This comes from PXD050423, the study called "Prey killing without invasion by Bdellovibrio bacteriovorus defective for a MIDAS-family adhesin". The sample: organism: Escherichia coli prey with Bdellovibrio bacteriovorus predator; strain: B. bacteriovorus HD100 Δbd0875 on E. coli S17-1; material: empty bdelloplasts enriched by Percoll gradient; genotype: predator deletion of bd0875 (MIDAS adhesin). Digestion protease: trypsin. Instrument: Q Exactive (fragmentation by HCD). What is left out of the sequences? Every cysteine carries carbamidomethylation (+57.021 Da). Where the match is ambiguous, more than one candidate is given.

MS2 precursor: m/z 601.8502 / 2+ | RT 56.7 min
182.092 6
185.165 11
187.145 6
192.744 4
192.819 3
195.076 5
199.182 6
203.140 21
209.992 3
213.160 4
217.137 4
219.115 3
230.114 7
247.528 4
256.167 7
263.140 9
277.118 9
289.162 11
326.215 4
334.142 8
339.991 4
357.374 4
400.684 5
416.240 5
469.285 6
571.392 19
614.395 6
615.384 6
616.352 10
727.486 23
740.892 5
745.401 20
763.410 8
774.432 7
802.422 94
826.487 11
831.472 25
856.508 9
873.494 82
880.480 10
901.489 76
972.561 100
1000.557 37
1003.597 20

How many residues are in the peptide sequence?
The peptide has 11 residues.

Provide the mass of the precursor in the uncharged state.
First m/z − 1.00728, then × 2: 1201.686 Da.

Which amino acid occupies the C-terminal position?
Alanine, A.

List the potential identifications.
RLQAFEGVVIA (prob. 99%)

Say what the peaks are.
972.561 a9+ | 802.422 b7+ | 873.494 a8+ | 901.489 b8+ | 1000.557 b9+ | 203.140 y2+ | 745.401 b6+ | 616.352 b5+ | 334.142 int(FEG) | 256.167 int(GVV) | 469.285 b4+

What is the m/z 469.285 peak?
The peak at m/z 469.285 is b4+: the first 4 residues (RLQA), charge 1+.

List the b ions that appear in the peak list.
b4, b5, b6, b7, b8 and b9.

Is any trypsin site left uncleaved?
1, C-terminal to R1.